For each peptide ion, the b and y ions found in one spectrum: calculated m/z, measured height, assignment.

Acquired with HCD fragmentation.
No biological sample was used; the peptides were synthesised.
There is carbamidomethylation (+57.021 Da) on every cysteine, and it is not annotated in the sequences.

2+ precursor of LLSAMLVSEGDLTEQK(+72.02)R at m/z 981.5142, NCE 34
175.119 = 31% [y1]
227.175 = 21% [b2]
314.207 = 10% [b3]
375.235 = 7% [y2]
385.245 = 9% [b4]
503.294 = 13% [y3]
516.285 = 14% [b5]
629.369 = 4% [b6]
632.336 = 7% [y4]
733.384 = 17% [y5]
846.468 = 43% [y6]
961.495 = 9% [y7]
1018.516 = 44% [y8]
1147.559 = 17% [y9]
1234.591 = 100% [y10]
1333.659 = 63% [y11]
1446.743 = 27% [y12]
1577.784 = 10% [y13]

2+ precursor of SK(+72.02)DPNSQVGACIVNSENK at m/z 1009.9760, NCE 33
147.113 = 19% [y1]
261.156 = 47% [y2]
288.155 = 52% [b2]
390.198 = 9% [y3]
403.182 = 96% [b3]
477.230 = 48% [y4]
591.273 = 100% [y5]
614.278 = 8% [b5]
690.342 = 58% [y6]
701.310 = 12% [b6]
803.426 = 17% [y7]
829.369 = 17% [b7]
928.437 = 29% [b8]
1091.515 = 21% [y10]

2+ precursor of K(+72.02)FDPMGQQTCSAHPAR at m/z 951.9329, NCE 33
175.119 = 25% [y1]
246.156 = 8% [y2]
343.209 = 100% [y3]
348.192 = 19% [b2]
463.219 = 44% [b3]
480.268 = 30% [y4]
551.305 = 9% [y5]
638.337 = 10% [y6]
691.312 = 6% [b5]
876.392 = 5% [b7]
1212.554 = 10% [y11]

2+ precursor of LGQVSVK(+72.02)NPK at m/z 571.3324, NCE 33
147.113 = 9% [y1]
171.113 = 13% [b2]
244.166 = 24% [y2]
299.171 = 52% [b3]
329.200 = 1% [y5^2]
358.208 = 23% [y3]
372.716 = 3% [y6^2]
398.240 = 4% [b4]
422.250 = 1% [y7^2]
485.272 = 1% [b5]
558.325 = 31% [y4]
657.393 = 21% [y5]
744.425 = 100% [y6]
843.493 = 53% [y7]
971.552 = 4% [y8]
1028.573 = 23% [y9]

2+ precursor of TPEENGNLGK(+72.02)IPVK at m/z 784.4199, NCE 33
147.113 = 51% [y1]
199.108 = 22% [b2]
246.181 = 8% [y2]
328.150 = 16% [b3]
343.234 = 100% [y3]
456.318 = 13% [y4]
457.193 = 8% [b4]
713.456 = 23% [y6]
733.896 = 18% [y13^2]
826.540 = 6% [y7]
940.583 = 7% [y8]
997.604 = 19% [y9]
1111.647 = 19% [y10]
1112.522 = 9% [b10]
1225.606 = 6% [b11]
1240.690 = 10% [y11]
1369.732 = 11% [y12]

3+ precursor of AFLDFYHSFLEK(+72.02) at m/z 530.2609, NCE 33
110.071 = 75% [y1^2]
219.113 = 95% [b2]
348.177 = 41% [y2]
416.714 = 69% [y6^2]
498.245 = 38% [y7^2]
571.779 = 64% [y8^2]
608.329 = 25% [y4]
629.293 = 77% [y9^2]
685.824 = 51% [b11^2]
685.835 = 51% [y10^2]
695.361 = 97% [y5]
832.420 = 100% [y6]
995.483 = 64% [y7]
1142.552 = 47% [y8]
1257.579 = 42% [y9]

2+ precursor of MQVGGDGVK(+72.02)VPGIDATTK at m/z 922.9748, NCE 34
147.113 = 6% [y1]
248.160 = 3% [y2]
260.106 = 40% [b2]
349.208 = 4% [y3]
359.175 = 6% [b3]
420.245 = 7% [y4]
535.272 = 9% [y5]
705.378 = 3% [y7]
802.430 = 100% [y8]
901.499 = 16% [y9]
944.451 = 5% [b9]
1101.615 = 19% [y10]
1200.683 = 4% [y11]
1257.705 = 9% [y12]
1429.753 = 4% [y14]
1486.775 = 8% [y15]
1585.843 = 4% [y16]

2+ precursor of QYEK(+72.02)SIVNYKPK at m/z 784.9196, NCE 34
147.113 = 25% [y1]
244.166 = 100% [y2]
292.129 = 17% [b2]
372.261 = 30% [y3]
421.172 = 25% [b3]
535.324 = 13% [y4]
574.837 = 7% [y9^2]
621.288 = 2% [b4]
639.359 = 3% [y10^2]
649.367 = 35% [y5]
708.320 = 3% [b5]
748.435 = 38% [y6]
861.519 = 25% [y7]
948.551 = 60% [y8]
1148.667 = 23% [y9]
1197.579 = 3% [b9]
1277.710 = 29% [y10]
1440.773 = 4% [y11]

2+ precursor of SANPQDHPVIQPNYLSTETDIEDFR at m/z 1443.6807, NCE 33
175.119 = 16% [y1]
322.187 = 100% [y2]
437.214 = 6% [y3]
613.258 = 10% [b6]
679.341 = 19% [y5]
750.317 = 55% [b7]
847.369 = 18% [b8]
946.438 = 23% [b9]
1059.522 = 23% [b10]
1187.580 = 30% [b11]
1212.538 = 14% [y10]
1307.625 = 19% [y22^2]
1488.685 = 10% [y12]
1699.781 = 53% [y14]
1827.840 = 12% [y15]
1940.924 = 14% [y16]

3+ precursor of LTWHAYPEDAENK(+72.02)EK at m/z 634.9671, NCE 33
147.113 = 43% [y1]
215.139 = 17% [b2]
276.155 = 14% [y2]
305.161 = 3% [b5^2]
386.692 = 5% [b6^2]
395.701 = 5% [y6^2]
435.219 = 7% [b7^2]
476.271 = 30% [y3]
538.277 = 17% [b4]
557.254 = 17% [b9^2]
566.262 = 25% [y9^2]
590.314 = 63% [y4]
609.314 = 89% [b5]
719.357 = 60% [y5]
751.842 = 6% [y12^2]
772.378 = 100% [b6]
790.394 = 56% [y6]
895.405 = 36% [y14^2]
905.421 = 97% [y7]
998.473 = 6% [b8]
1034.464 = 35% [y8]
1113.500 = 20% [b9]
1131.516 = 33% [y9]
1184.537 = 6% [b10]
1294.580 = 9% [y10]
1365.617 = 8% [y11]